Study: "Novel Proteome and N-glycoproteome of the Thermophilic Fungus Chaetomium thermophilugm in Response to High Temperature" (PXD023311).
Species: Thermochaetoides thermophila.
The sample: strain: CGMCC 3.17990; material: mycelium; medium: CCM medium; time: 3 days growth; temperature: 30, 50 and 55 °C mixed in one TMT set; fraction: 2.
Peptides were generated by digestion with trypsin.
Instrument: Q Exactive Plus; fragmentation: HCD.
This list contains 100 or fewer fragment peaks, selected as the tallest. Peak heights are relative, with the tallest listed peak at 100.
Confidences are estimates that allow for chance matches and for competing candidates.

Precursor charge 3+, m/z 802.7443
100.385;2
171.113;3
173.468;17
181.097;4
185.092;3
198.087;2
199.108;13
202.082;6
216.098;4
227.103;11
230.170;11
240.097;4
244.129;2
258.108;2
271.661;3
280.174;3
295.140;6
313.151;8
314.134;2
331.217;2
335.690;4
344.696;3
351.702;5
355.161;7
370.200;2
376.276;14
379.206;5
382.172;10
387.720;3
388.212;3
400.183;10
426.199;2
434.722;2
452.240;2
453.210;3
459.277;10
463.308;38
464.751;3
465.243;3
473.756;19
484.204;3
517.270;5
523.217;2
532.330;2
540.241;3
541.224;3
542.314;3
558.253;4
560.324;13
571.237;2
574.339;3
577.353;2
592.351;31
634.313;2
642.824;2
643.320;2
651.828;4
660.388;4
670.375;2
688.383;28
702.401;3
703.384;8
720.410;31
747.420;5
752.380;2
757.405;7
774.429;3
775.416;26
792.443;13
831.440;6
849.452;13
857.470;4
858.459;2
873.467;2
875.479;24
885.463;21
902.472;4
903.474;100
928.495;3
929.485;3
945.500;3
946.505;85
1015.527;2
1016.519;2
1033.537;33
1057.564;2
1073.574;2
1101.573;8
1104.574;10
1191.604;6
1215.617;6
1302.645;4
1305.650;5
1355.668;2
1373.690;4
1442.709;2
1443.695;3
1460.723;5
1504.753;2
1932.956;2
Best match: [TMT6plex]-TQTQSQPTNSASPEQESK[TMT6plex] [secure, 99%]
Modified residues: a TMT 6/10/11-plex tag on the N-terminus and a TMT 6/10/11-plex tag on K18
Monoisotopic mass: 2405.2076 Da
Precursor error: +1.4 ppm
Bonds covered: 16 of 17
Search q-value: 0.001
Protein: Cytochrome oxidase c assembly-domain-containing protein (CTHT_0044980, G0S990)
Protein's organism: Chaetomium thermophilum
Order not fixed by the main ion series: P7-T8
Ion assignments:
171.113 → int(PT-28)
181.097 → int(PT-18)
185.092 → int(SP)
198.087 → int(QS-18)
199.108 → int(PT)
202.082 → int(NS)
216.098 → int(QS)
227.103 → int(PE)
230.170 → intact tag
240.097 → int(EQ-18)
258.108 → int(EQ)
295.140 → int(SQP-18)
313.151 → int(SQP)
314.134 → int(SPE)
331.217 → b1
351.702 → y4-18^2
355.161 → int(PEQ)
376.276 → y1
400.183 → int(PTNS)
459.277 → b2
463.308 → y2
464.751 → y6-18^2
465.243 → y6-17^2
473.756 → y6^2
484.204 → int(PEQE)
517.270 → y7^2
532.330 → a3
542.314 → b3-18
558.253 → int(PTNSAS)
560.324 → b3
571.237 → int(PEQES)
574.339 → y3-18
592.351 → y3
660.388 → a4
670.375 → b4-18
688.383 → b4
702.401 → y4-18
703.384 → y4-17
720.410 → y4
747.420 → a5
752.380 → y12^2
757.405 → b5-18
775.416 → b5
831.440 → y5-18
849.452 → y5
875.479 → a6
885.463 → b6-18
903.474 → b6
928.495 → y6-18
929.485 → y6-17
946.505 → y6
1015.527 → y7-18
1016.519 → y7-17
1033.537 → y7
1073.574 → a8
1101.573 → b8
1104.574 → y8
1191.604 → y9
1215.617 → b9
1302.645 → b10
1305.650 → y10
1355.668 → b11-18
1373.690 → b11
1442.709 → b12-18
1443.695 → b12-17
1460.723 → b12